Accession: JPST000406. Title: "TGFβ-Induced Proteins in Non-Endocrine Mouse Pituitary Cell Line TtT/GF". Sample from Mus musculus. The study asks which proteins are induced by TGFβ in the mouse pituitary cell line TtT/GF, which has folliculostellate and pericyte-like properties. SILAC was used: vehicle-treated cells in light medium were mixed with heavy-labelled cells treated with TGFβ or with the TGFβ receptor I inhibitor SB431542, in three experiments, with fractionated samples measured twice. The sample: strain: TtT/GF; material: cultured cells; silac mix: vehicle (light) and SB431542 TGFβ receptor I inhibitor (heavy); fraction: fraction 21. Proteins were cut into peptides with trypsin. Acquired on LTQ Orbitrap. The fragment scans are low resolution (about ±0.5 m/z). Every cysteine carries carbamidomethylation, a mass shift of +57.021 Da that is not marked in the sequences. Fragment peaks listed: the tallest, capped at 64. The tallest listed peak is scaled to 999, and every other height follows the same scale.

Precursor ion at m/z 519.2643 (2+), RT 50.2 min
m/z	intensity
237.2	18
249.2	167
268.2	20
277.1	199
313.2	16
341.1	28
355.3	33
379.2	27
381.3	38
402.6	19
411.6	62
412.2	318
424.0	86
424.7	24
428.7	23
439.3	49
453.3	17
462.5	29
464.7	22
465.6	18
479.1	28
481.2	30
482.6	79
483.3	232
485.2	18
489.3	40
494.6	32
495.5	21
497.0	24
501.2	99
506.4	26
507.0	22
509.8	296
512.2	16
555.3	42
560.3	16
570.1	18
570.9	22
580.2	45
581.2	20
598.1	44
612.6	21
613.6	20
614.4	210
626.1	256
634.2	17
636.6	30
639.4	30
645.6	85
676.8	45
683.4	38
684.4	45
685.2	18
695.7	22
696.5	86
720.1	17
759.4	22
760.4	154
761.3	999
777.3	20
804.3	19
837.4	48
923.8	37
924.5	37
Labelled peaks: y3 355.3, y4 412.2, y5 483.3, y6 614.4, y7 761.3, y8 924.5, b2 277.1, b3 424.0, b4 555.3, b5 626.1, b6 683.4, a2 249.2
Candidate peptides:
  IYFMAGSSR[Label:13C(6)] | 99%
Mods: a heavy SILAC label on R9 | Calculated mass: 1036.5107 Da | Error: +3.2 ppm | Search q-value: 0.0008 | Protein: Endoplasmin (Hsp90b1, P08113) | Residues: 538-546 | Precursor neutral mass: 1036.514 Da | Residues the ladder does not order: S7-R9